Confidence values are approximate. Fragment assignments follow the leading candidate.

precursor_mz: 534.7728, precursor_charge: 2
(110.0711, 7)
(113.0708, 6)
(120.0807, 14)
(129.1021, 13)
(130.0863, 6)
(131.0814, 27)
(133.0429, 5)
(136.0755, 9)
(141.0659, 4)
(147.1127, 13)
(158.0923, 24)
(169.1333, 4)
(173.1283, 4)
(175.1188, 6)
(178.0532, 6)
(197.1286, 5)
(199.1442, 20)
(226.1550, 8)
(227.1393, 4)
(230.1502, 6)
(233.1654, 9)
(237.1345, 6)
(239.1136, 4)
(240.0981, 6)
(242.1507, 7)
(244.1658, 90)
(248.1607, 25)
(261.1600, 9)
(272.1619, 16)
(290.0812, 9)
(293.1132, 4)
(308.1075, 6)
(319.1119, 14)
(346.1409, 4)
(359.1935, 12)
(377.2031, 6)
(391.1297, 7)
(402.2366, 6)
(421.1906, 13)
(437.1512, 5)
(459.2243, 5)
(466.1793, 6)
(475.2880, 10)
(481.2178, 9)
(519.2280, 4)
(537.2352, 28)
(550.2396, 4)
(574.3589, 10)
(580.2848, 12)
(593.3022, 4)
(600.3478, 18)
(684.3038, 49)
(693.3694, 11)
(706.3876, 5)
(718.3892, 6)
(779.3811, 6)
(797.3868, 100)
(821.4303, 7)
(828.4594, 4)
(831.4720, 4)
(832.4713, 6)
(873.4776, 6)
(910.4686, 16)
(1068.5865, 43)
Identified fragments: 147.1127: y1 +K | 248.1607: y2 +T | 377.2031: y3 +E | 537.2352: y4 +C[+57.0215] | 684.3038: y5 +F | 797.3868: y6 +I | 910.4686: y7 +I | 272.1619: b2 +[+57.0215]-TI | 129.1021: y1-H2O | 130.0863: y1-NH3 | 230.1502: y2-H2O | 359.1935: y3-H2O | 519.2280: y4-H2O | 779.3811: y6-H2O | 131.0814: a1 | 244.1658: a2 | 233.1654: int IF-CO | 261.1600: int IF | 290.0812: int C[+57.0215]E | 308.1075: int FC[+57.0215] | 391.1297: int C[+57.0215]ET | 421.1906: int IFC[+57.0215] | 437.1512: int FC[+57.0215]E | 120.0807: imm. F | 133.0429: imm. C(cam)
Best candidate: [+57.0215]-TIIFC[+57.0215]ETK (probable, 85%)
PTMs: carbamidomethylation on the N-terminus and carbamidomethylation on C5; Elemental formula: C47H77N11O15S; Bonds covered: 7 of 7; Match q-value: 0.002; Protein: Nucleolar RNA helicase 2 (Ddx21, Q9JIK5); Protein positions: 513-520; Organism: Mus musculus; Precursor neutral mass: 1067.531 Da

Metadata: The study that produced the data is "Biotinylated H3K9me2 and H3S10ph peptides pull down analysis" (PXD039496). Taxonomy: Mus musculus. Recorded for this sample: strain: EGFP-SSC cell line; material: spermatogonial stem cell lysate; treatment: H3S10ph peptide bait; time: 48 h differentiation co-culture; extract: biotin-streptavidin peptide pull-down, on-bead digest. Digestion enzyme: trypsin. Instrument: Orbitrap Fusion Lumos. Fragment peaks have been charge-reduced to 1+ wherever their charge could be determined.